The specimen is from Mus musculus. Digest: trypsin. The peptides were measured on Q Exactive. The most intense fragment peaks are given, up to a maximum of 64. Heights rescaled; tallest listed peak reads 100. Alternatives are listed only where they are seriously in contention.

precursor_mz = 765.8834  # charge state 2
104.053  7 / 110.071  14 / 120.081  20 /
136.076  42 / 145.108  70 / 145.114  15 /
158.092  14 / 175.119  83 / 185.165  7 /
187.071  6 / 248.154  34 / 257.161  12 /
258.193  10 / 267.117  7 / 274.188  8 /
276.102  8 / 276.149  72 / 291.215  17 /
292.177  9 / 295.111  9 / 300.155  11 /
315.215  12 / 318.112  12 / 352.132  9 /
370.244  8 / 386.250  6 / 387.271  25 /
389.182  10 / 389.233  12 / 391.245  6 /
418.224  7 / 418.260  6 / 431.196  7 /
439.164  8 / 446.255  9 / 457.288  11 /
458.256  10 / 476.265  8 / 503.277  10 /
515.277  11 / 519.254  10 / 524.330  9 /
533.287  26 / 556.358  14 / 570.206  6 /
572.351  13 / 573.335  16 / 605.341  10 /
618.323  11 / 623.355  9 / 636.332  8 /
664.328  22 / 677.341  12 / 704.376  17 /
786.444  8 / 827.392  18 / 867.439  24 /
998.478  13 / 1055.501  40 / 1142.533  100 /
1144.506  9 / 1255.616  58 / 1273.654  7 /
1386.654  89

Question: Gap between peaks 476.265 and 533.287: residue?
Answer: The two peaks differ by 57.022; this matches glycine (G), residue mass 57.021.

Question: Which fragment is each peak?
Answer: y1+ +R 175.119 | y2+ +V 274.188 | y3+ +L 387.271 | y5+ +GE 573.335 | y6+ +M 704.376 | y7+ +Y 867.439 | y8+ +M 998.478 | y9+ +G 1055.501 | y10+ +S 1142.533 | y11+ +I 1255.616 | b1+ +[iTRAQ4plex]-M 276.149 | b2+ +I 389.233 | b3+ +S 476.265 | b4+ +G 533.287 | b5+ +M 664.328 | b6+ +Y 827.392 | b9+ +MGE 1144.506 | y1-NH3+ 158.092 | y2-NH3+ 257.161 | y3-NH3+ 370.244 | y9-H2O++ 519.254 | b3-H2O+ 458.256 | b4-H2O+ 515.277 | a1+ 248.154 | a5+ 636.332 | int GE 187.071 | int MY-CO 267.117 | int SGM 276.102 | int MY 295.111 | int GEL 300.155 | int MGE 318.112 | int GMY 352.132 | int ISGM 389.182 | int MGEL 431.196 | int SGMY 439.164 | Imm-M 104.053 | Imm-Y 136.076 | tag ion 145.108

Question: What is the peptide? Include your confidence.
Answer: [iTRAQ4plex]-MISGMYMGELVR
Confidence: 99%

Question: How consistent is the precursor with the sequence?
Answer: Error in ppm: -0.2 (calculated m/z 765.8836).

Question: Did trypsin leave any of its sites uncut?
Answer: The peptide contains none.

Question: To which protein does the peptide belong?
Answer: Hexokinase-2 (Hk2, O08528), residues 296 to 307.